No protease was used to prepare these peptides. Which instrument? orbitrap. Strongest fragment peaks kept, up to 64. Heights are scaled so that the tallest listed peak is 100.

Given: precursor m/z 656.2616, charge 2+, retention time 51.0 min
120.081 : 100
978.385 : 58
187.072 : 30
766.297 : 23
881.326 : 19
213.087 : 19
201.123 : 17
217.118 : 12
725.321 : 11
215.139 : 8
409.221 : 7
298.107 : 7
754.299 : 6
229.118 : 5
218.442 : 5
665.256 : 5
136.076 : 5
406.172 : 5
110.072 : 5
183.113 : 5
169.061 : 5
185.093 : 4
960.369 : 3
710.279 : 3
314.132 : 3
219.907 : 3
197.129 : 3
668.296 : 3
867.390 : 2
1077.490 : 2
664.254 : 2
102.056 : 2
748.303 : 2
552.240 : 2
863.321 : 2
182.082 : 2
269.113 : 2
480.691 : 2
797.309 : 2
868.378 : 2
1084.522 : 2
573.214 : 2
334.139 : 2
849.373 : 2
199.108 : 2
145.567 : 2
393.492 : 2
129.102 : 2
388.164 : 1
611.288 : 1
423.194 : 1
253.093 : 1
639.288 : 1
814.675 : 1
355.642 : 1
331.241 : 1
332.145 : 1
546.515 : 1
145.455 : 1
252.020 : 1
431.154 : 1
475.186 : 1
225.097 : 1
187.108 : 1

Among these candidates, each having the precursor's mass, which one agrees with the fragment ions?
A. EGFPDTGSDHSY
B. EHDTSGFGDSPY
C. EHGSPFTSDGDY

EGFPDTGSDHSY (A). Matching the b and y ions to the spectrum gives 9 for A, 1 for B and 1 for C.

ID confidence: 0.99
Interpreted peaks:
182.082	y1
269.113	y2
406.172	y3
665.256	y6
766.297	y7
881.326	y8
978.385	y9
187.072	b2
334.139	b3
388.164	y3-H2O
863.321	y8-H2O
960.369	y9-H2O
480.691	y9-H2O^2
169.061	b2-H2O
102.056	a1
185.093	int PD-CO
213.087	int PD
225.097	int HS
253.093	int DH
314.132	int PDT
573.214	int PDTGSD
110.072	imm H
120.081	imm F
136.076	imm Y